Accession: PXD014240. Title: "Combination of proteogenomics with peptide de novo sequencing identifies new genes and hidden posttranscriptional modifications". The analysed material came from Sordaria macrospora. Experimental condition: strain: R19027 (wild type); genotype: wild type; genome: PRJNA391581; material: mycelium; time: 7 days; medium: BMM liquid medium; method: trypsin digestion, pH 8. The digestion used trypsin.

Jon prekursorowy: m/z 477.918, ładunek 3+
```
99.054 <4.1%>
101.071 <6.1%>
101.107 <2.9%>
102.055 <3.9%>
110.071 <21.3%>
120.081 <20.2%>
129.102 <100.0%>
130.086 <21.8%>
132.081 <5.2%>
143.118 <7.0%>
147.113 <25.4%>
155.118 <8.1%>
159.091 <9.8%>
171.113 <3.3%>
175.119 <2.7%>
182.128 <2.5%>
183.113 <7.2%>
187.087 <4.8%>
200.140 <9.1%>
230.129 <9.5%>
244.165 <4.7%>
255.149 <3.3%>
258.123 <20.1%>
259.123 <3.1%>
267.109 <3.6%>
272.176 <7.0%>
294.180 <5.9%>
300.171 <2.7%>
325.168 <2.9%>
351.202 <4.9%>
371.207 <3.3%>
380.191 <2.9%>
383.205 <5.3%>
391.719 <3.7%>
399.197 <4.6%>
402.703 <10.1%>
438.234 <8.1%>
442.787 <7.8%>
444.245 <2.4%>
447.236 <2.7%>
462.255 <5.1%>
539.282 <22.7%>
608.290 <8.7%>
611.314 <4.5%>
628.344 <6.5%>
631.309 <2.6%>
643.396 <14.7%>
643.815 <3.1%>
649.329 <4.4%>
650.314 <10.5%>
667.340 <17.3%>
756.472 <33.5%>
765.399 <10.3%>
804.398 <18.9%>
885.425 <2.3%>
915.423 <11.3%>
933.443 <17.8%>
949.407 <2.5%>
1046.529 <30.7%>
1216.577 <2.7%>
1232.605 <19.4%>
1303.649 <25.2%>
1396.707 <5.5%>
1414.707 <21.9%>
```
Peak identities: 147.113 y1 +K | 294.180 y2 +F | 351.202 y3 +G | 438.234 y4 +S | 539.282 y5 +T | 667.340 y6 +Q | 804.398 y7 +H | 402.703 y7++ | 933.443 y8 +E | 1046.529 y9 +L | 1232.605 y10 +W | 1303.649 y11 +A | 200.140 b2 +KA | 628.344 b5 +WLE | 765.399 b6 +H | 383.205 b6++ | 447.236 b7++ +Q | 129.102 y1-H2O | 130.086 y1-NH3 | 649.329 y6-H2O | 650.314 y6-NH3 | 325.168 y6-H2O++ | 915.423 y8-H2O | 608.290 y10-NH3++ | 643.815 y11-NH3++ | 182.128 b2-H2O | 183.113 b2-NH3 | 611.314 b5-NH3 | 101.107 a1 | 230.129 internal AW-CO | 258.123 internal AW | 267.109 internal EH | 272.176 internal WL-CO | 300.171 internal WL | 371.207 internal AWL | 380.191 internal LEH | 101.071 imm Q | 102.055 imm E | 110.071 imm H | 120.081 imm F | 159.091 imm W
Best match: KAWLEHQTSGFK
Probability correct: 0.99
Chemical formula: C66H98N18O18
Backbone bonds with an ion: 11 of 11
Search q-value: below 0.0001
Protein: Alpha-1,4 glucan phosphorylase (SMACR_09126, A0A8S8ZGG3)
Position in protein: 64-75
Species: Sordaria macrospora
Observed mass: 1430.732 Da